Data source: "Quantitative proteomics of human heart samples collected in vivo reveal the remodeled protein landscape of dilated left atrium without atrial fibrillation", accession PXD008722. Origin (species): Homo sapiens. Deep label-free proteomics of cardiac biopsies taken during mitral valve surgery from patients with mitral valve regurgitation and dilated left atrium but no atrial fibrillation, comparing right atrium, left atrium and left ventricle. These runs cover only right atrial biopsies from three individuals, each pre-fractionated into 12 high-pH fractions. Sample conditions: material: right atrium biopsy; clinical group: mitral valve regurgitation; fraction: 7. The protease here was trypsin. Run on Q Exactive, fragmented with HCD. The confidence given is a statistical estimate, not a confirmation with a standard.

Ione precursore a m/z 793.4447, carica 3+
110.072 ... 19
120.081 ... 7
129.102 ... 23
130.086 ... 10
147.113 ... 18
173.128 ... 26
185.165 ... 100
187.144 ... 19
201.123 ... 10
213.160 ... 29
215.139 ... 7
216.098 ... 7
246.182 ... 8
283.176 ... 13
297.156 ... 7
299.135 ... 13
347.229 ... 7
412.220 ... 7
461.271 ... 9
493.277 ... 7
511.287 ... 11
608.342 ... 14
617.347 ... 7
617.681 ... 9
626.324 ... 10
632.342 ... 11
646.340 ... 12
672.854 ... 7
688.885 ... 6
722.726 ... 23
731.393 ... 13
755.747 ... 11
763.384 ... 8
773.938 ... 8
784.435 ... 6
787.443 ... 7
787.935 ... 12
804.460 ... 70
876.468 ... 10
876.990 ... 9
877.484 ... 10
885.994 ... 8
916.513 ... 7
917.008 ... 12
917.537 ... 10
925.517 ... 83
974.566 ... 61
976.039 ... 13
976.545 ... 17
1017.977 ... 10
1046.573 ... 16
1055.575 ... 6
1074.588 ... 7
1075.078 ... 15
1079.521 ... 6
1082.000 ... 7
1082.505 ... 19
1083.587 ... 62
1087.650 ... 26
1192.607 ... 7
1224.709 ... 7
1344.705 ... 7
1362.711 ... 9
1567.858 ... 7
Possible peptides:
1. LVGGTTPGKGGQTHLGLPVFNTVK - 0.99
Modified residues: none
Elemental formula: C107H176N30O31
Protein's organism: Homo sapiens
Order not shown by the fragments: G3-T5, T6-P7, G8-K9, Q12-T13, P18-V19
Ion assignments: 110.072 = imm. H; 120.081 = imm. F; 129.102 = y1-H2O; 130.086 = y1-NH3; 147.113 = y1; 173.128 = int(TV-CO); 185.165 = a2; 201.123 = int(TV); 213.160 = b2; 216.098 = int(NT); 246.182 = y2; 283.176 = int(PGK); 347.229 = y3; 461.271 = y4; 511.287 = b6-H2O; 608.342 = y5; 646.340 = b14(2+); 722.726 = y22(3+); 731.393 = b16(2+); 755.747 = y23(3+); 784.435 = y15(2+); 787.443 = p-H2O(3+); 787.935 = b17(2+); 804.460 = y7; 876.990 = y17(2+); 877.484 = b19-NH3(2+); 885.994 = b19(2+); 916.513 = y18-H2O(2+); 917.008 = y18-NH3(2+); 917.537 = y8; 925.517 = b11; 974.566 = y9; 976.039 = y19(2+); 976.545 = y19(2+) isotope; 1074.588 = y22-H2O(2+); 1075.078 = y22-NH3(2+); 1083.587 = y22(2+); 1087.650 = y10; 1224.709 = y11; 1567.858 = y15